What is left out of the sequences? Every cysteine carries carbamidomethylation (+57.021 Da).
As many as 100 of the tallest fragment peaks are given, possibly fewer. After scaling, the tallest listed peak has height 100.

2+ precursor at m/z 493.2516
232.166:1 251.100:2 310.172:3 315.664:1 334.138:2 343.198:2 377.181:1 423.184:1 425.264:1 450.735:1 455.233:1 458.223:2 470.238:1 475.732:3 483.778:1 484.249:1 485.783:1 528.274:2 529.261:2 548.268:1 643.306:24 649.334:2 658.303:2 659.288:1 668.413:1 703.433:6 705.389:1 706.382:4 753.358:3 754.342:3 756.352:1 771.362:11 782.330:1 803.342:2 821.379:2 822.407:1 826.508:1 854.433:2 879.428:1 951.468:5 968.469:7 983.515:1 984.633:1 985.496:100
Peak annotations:
310.172,y2
334.138,int. DAF
343.198,b2
377.181,y6-H2O(2+)
458.223,b3
484.249,parent-H2O(2+)
528.274,y4
529.261,b4
643.306,y5
753.358,y6-H2O
754.342,y6-NH3
771.362,y6
821.379,b6-H2O
985.496,parent
ID: K(+86.04)QDAFYK (0.90)
Mods: hydroxyisobutyrylation on K1
Monoisotopic mass: 984.4916 Da
Precursor mass error: -3.0 ppm
Matched intensity: 73%
Backbone bonds with an ion: 5 of 6
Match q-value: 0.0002
Protein: MICOS complex subunit Mic19 (Chchd3, Q9CRB9)
Residues: 136-142
Organism: Mus musculus
Neutral mass: 984.489 Da

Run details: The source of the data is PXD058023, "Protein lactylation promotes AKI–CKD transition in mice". The material is from Mus musculus. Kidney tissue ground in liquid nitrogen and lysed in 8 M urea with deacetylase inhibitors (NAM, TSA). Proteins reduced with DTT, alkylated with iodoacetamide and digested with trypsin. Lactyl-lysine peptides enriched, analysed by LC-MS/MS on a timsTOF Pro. Sample conditions: material: kidney. The protease here was trypsin. Run on timsTOF Pro. Fragment peaks have been charge-reduced to 1+ wherever their charge could be determined.